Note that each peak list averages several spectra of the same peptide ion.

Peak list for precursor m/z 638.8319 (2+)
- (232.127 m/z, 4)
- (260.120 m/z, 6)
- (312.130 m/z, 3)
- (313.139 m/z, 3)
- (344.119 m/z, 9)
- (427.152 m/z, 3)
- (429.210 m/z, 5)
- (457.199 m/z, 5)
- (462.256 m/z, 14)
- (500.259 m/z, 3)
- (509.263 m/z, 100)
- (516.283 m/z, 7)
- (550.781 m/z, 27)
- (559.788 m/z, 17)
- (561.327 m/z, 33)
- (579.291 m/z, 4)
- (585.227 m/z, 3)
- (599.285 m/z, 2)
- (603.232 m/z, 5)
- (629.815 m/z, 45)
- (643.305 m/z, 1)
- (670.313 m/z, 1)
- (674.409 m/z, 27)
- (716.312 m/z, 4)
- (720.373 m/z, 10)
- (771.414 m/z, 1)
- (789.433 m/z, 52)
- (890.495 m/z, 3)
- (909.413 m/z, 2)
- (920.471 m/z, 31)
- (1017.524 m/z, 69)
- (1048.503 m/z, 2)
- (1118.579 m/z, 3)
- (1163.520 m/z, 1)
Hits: {"TGTPMDIVSSLR": 0.99}
Mods: none
Formula: C53H93N15O19S
Monoisotopic mass: 1275.6493 Da
Cleavages seen: 7 of 11
Marked peaks:
y4	462.26
y5	561.33
y6	674.41
y7	789.43
y8	920.47
y9	1017.52
y9(2+)	509.26
y10	1118.58
y10(2+)	559.79
b3	260.12
b6	603.23
b7	716.31
y9-18(2+)	500.26
y10-18(2+)	550.78
y11-18(2+)	579.29
b6-18	585.23
a3	232.13
prec-18(2+)	629.82
int(PMD)	344.12
int(PMDI)	457.20
int(PMDIVS)	643.31

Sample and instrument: The sample is from Zea mays. Dissociation method: CID.